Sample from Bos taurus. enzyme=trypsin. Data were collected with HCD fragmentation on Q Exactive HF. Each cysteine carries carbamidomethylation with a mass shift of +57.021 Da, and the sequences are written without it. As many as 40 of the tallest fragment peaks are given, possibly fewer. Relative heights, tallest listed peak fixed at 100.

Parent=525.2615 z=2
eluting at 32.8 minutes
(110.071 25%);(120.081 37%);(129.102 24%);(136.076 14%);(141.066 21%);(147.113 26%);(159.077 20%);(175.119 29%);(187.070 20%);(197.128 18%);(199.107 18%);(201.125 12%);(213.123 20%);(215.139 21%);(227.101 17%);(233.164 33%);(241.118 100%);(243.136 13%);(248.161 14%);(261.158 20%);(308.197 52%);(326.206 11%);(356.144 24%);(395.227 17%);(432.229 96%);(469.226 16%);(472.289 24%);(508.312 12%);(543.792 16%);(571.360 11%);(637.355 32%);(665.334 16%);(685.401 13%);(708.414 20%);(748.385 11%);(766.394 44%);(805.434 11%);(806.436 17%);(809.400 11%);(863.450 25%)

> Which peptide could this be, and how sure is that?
{"ADPEELFTK": "confident"}

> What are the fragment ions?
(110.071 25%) ?;(120.081 37%) imm F;(129.102 24%) y1-H2O;(136.076 14%) ?;(141.066 21%) ?;(147.113 26%) y1;(159.077 20%) a2;(175.119 29%) ?;(187.070 20%) b2;(197.128 18%) ?;(199.107 18%) ?;(201.125 12%) ?;(213.123 20%) ?;(215.139 21%) ?;(227.101 17%) ?;(233.164 33%) ?;(241.118 100%) ?;(243.136 13%) ?;(248.161 14%) y2;(261.158 20%) ?;(308.197 52%) ?;(326.206 11%) ?;(356.144 24%) internal PEE;(395.227 17%) y3;(432.229 96%) y7++;(469.226 16%) internal PEEL;(472.289 24%) ?;(508.312 12%) y4;(543.792 16%) ?;(571.360 11%) ?;(637.355 32%) y5;(665.334 16%) ?;(685.401 13%) ?;(708.414 20%) ?;(748.385 11%) y6-H2O;(766.394 44%) y6;(805.434 11%) ?;(806.436 17%) ?;(809.400 11%) ?;(863.450 25%) y7

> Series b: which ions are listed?
b2.

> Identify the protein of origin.
Serine/threonine-protein kinase 24 (STK24, A0AAA9SDZ0), residues 95 to 103 (other genes whose proteins hold it: 2).

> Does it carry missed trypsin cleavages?
Zero.